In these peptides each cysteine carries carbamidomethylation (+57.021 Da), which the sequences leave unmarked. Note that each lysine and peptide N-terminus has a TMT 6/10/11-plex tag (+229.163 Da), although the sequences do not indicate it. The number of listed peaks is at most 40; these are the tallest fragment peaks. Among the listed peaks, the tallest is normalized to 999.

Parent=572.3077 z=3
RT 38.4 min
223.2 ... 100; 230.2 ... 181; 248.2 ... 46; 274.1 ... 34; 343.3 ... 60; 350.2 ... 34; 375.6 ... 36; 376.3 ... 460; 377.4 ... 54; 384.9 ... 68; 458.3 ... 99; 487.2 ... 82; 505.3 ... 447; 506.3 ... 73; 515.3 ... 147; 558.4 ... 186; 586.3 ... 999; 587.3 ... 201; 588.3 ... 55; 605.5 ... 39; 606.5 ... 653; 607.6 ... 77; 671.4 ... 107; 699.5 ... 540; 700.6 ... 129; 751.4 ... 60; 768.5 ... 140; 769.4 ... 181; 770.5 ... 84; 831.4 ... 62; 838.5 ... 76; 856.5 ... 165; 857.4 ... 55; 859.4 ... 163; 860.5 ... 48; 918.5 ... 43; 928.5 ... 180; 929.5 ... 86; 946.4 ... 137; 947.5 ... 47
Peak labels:
y1 376.3
y2 505.3
y3 606.5
y4 769.4
y5 856.5
b1 343.3
b2 458.3
b3 515.3
b4 586.3
b5 699.5
b5++ 350.2
b6 859.4
b7 946.4
y4-H2O 751.4
y5-H2O 838.5
b7-H2O 928.5
a4 558.4
a3 or y2-H2O 487.2
y1 isotope 377.4
y2 isotope 506.3
b4 isotope 587.3
y3 isotope 607.6
b5 isotope 700.6
y4 isotope 770.5
y5 isotope 857.4
b6 isotope 860.5
b7-H2O isotope 929.5
b7 isotope 947.5
Peptide matches:
#1 LDGALCSYTEK (prob. 0.99)
PTMs: only the fixed ones
Formula: C69[13C]8H125N15[15N]2O24S
Calculated monoisotopic mass: 1713.9013 Da
Share of listed intensity explained: 86%
Taxon: Mus musculus
Neutral mass: 1713.901 Da
Order not fixed by the main ion series: none

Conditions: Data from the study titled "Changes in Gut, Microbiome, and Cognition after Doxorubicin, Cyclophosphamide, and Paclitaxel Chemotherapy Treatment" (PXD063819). The sample under study is from Mus musculus. Digestion: trypsin. Data were collected on Orbitrap Eclipse. Fragment masses are of low resolution, good to about 0.5 m/z.